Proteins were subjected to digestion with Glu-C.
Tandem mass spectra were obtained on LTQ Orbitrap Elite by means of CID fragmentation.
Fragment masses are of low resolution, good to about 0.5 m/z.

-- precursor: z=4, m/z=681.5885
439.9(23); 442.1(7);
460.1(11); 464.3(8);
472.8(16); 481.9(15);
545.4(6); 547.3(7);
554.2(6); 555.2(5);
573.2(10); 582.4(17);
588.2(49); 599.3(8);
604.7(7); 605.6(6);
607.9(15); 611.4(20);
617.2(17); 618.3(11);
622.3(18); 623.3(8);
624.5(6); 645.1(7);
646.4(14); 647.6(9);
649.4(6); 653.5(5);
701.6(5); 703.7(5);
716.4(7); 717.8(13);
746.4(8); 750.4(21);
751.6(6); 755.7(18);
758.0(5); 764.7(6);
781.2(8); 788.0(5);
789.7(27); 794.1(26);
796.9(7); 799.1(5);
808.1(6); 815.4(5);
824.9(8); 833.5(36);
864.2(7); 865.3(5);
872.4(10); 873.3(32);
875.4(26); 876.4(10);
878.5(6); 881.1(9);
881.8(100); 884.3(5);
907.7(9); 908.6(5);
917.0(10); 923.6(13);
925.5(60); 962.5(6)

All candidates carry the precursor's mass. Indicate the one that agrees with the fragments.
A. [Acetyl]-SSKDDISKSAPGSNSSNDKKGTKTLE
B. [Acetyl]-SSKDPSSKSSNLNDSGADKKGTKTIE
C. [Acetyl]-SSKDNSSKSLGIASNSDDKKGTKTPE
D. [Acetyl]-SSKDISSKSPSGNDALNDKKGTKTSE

Option D, [Acetyl]-SSKDISSKSPSGNDALNDKKGTKTSE.

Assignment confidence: 99%
Assignments: 881.8 is y(17) 2+, 588.2 is y(17) 3+, 789.7 is y(15) 2+, 875.4 is b(8), 439.9 is y(8) 2+ or b(13) 3+, 750.4 is y(7), 755.7 is y(22) 3+, 622.3 is y(6), 481.9 is b(9) 2+, 646.4 is y(12) 2+, 923.6 is b(18) 2+, 573.2 is b(5), 876.4 is b(8) M+1, 623.3 is y(6) M+1, 464.3 is y(4), 547.3 is y(5)-H2O, 878.5 is y(8), 751.6 is y(7) M+1, 962.5 is b(9)